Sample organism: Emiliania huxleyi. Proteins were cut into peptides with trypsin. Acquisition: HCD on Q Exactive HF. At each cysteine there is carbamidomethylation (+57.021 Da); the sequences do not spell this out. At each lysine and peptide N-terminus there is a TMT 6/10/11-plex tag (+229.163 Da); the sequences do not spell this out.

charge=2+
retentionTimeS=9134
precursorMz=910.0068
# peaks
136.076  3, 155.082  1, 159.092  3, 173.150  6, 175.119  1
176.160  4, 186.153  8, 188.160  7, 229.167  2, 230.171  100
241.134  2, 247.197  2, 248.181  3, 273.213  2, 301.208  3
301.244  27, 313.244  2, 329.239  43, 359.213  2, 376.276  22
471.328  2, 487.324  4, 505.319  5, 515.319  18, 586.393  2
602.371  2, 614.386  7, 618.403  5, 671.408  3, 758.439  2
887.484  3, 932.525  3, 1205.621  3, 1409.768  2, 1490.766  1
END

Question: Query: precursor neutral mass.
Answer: 1817.999 Da, found by subtracting 1.00728 from the m/z and multiplying the difference by 2.

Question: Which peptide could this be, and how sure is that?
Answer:
#1 VWVGSEANELEK - secure

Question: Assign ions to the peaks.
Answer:
159.092	imm W
230.171	tag ion
301.244	a1
329.239	b1
376.276	y1
487.324	a2
505.319	y2
515.319	b2
586.393	a3
614.386	b3
618.403	y3
671.408	b4
758.439	b5
887.484	b6
932.525	y6
1205.621	y9
1490.766	y11

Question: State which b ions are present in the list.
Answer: b1, b2, b3, b4, b5 and b6.